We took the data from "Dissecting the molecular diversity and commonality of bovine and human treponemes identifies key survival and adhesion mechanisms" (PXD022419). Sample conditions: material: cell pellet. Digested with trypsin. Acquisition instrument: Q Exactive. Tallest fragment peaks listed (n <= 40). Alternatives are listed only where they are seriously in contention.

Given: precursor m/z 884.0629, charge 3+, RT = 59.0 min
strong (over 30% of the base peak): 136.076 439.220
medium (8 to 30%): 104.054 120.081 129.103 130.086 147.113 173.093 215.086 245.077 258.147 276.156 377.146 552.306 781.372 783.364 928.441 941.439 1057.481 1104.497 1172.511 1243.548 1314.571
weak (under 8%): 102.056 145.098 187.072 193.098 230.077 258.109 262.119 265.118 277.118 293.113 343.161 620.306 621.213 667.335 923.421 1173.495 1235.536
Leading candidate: KYEQAYTGYMTAADEFNDIYEK (confidence 99%)
Modified residues: none; Elemental formula: C119H168N26O41S; Backbone bonds with an ion: 16 of 21; Observed mass: 2649.167 Da
Peak assignments: immonium E = 102.056, immonium M = 104.054, immonium F = 120.081, y1-H2O = 129.103, y1-NH3 = 130.086, immonium Y = 136.076, int(TA-CO) = 145.098, y1 = 147.113, int(TA) = 173.093, int(AD) = 187.072, int(ND) = 230.077, int(DE) = 245.077, int(EQ) = 258.109, y2-H2O = 258.147, int(FN) = 262.119, int(YT) = 265.118, y2 = 276.156, int(EF) = 277.118, int(YE) = 293.113, int(NDI) = 343.161, int(FND) = 377.146, y3 = 439.220, y4 = 552.306, b5 = 620.306, y5 = 667.335, y6 = 781.372, b6 = 783.364, b8-H2O = 923.421, y7 = 928.441, b8 = 941.439, y8 = 1057.481, b9 = 1104.497, y9 = 1172.511, b10 = 1235.536, y10 = 1243.548, y11 = 1314.571